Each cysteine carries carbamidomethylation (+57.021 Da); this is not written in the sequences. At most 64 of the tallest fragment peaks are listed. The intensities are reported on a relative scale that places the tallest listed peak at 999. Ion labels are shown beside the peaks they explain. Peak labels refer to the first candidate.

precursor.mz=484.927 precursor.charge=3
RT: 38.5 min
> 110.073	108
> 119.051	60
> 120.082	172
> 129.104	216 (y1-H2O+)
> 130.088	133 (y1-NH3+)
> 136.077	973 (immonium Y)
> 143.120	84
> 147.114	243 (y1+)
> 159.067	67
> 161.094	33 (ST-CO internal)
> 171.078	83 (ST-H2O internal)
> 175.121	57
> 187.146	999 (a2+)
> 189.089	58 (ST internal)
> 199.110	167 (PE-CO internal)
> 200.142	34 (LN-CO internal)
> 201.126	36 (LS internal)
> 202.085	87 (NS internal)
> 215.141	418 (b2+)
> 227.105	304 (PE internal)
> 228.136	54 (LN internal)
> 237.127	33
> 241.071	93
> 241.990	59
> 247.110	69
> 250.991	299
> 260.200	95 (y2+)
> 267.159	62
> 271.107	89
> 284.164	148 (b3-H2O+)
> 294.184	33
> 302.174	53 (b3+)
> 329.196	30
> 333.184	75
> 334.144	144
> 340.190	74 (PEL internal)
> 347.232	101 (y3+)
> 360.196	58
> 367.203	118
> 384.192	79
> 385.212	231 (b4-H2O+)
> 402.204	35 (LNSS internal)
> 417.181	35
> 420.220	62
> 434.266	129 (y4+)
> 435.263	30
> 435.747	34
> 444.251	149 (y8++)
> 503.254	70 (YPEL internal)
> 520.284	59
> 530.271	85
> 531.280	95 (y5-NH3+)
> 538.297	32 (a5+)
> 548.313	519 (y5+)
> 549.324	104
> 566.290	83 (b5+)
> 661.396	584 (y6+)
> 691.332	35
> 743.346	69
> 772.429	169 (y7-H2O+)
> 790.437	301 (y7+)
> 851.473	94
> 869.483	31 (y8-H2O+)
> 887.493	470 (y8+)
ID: TLSTYPELNSSIK (99%)
PTMs: none; Formula: C64H105N15O23; Theoretical neutral mass: 1451.7508 Da; Backbone bonds with an ion: 10 of 12; From protein: Vacuolar protein sorting-associated protein 26B (VPS26B, Q4G0F5); Precursor neutral mass: 1451.759 Da

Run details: The sample was prepared from Homo sapiens. Which fragmentation method? HCD.